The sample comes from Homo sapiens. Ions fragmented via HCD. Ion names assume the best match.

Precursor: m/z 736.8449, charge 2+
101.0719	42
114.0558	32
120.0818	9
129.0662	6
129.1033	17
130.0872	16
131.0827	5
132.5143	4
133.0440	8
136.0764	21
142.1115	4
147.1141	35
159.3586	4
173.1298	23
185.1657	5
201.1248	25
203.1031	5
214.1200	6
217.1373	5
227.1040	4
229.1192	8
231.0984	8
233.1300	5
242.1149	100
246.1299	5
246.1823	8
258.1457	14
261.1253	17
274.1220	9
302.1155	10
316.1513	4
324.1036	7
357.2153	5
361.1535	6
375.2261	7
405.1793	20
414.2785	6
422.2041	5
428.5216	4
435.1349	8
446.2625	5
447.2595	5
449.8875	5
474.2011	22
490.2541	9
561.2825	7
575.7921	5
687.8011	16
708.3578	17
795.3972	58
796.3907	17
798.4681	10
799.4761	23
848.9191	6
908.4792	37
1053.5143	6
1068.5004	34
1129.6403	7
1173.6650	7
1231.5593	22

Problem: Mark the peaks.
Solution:
- 147.1141: y1
- 375.2261: y3
- 490.2541: y4
- 708.3578: y6
- 795.3972: y7
- 908.4792: y8
- 1068.5004: y9
- 1231.5593: y10
- 114.0558: b1
- 242.1149: b2
- 405.1793: b3
- 129.1033: y1-H2O
- 130.0872: y1-NH3
- 258.1457: y2-H2O
- 357.2153: y3-H2O
- 214.1200: a2
- 173.1298: int. IS-CO
- 201.1248: int. IS
- 229.1192: int. VE
- 246.1299: int. C[Carbamidomethyl]I-CO
- 274.1220: int. C[Carbamidomethyl]I
- 324.1036: int. YC[Carbamidomethyl]
- 361.1535: int. C[Carbamidomethyl]IS
- 101.0719: imm. Q
- 120.0818: imm. F
- 133.0440: imm. C(cam)
- 136.0764: imm. Y

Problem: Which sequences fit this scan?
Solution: [Acetyl]-AQYC[Carbamidomethyl]ISFADVEK (prob. 0.99)

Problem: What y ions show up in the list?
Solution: y1, y3, y4, y6, y7, y8, y9 and y10.

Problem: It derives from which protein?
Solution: Serine racemase (SRR, Q9GZT4), residues 3 to 14.

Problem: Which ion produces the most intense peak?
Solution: Ion b2 is the peak at m/z 242.1149: the first 2 residues (AQ), charge 1+.

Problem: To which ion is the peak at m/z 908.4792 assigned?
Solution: Peak m/z 908.4792 -> y8: the last 8 residues (ISFADVEK), charge 1+.